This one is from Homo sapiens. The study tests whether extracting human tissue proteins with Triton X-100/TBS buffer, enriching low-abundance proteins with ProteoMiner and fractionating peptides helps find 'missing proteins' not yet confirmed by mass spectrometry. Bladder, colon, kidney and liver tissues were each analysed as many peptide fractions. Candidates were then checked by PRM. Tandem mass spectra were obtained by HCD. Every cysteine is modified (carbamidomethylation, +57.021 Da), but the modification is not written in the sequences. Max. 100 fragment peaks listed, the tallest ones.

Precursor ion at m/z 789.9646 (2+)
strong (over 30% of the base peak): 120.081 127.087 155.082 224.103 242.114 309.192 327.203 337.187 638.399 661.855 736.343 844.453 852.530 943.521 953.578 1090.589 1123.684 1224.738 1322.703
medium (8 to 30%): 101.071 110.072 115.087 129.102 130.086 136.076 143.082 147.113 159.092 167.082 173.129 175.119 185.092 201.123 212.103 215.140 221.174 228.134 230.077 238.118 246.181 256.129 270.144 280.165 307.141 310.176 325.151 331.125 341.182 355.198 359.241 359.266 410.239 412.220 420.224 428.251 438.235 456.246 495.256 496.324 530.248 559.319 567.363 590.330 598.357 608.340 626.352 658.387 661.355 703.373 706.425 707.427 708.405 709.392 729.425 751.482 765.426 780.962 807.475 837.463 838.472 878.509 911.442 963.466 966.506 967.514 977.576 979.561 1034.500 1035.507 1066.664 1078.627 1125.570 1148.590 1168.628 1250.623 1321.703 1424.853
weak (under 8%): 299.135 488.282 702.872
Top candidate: GPSLTGLTTIAAHLVK - 0.99
Modifications: none | Elemental formula: C71H123N19O21 | Error: +0.4 ppm | Bond coverage: 14 of 15 | Protein match: Eukaryotic translation elongation factor 1 epsilon-1 (EEF1E1, O43324) | Position in protein: 38-53 | Taxon: Homo sapiens
Ion assignments:
110.072 → Imm-H
115.087 → int. AA-CO
127.087 → a2
129.102 → y1-H2O
130.086 → y1-NH3
143.082 → int. AA
147.113 → y1
155.082 → b2
167.082 → int. PS-H2O
173.129 → int. SL-CO
185.092 → int. PS
201.123 → int. SL
215.140 → int. LT
224.103 → b3-H2O
242.114 → b3
246.181 → y2
327.203 → a4
337.187 → b4-H2O
355.198 → b4
359.266 → y3
428.251 → a5
438.235 → b5-H2O
456.246 → b5
495.256 → b6-H2O
496.324 → y4
567.363 → y5
598.357 → a7
608.340 → b7-H2O
626.352 → b7
638.399 → y6
709.392 → b8-H2O
751.482 → y7
780.962 → p-H2O 2+
852.530 → y8
953.578 → y9
1066.664 → y10
1123.684 → y11
1224.738 → y12
1424.853 → y14
Probably co-isolated: PGTPGSLEMGLLTFR (2+), giving y1 175.119, b3 256.129, y6 706.425, y7 837.463, y8 966.506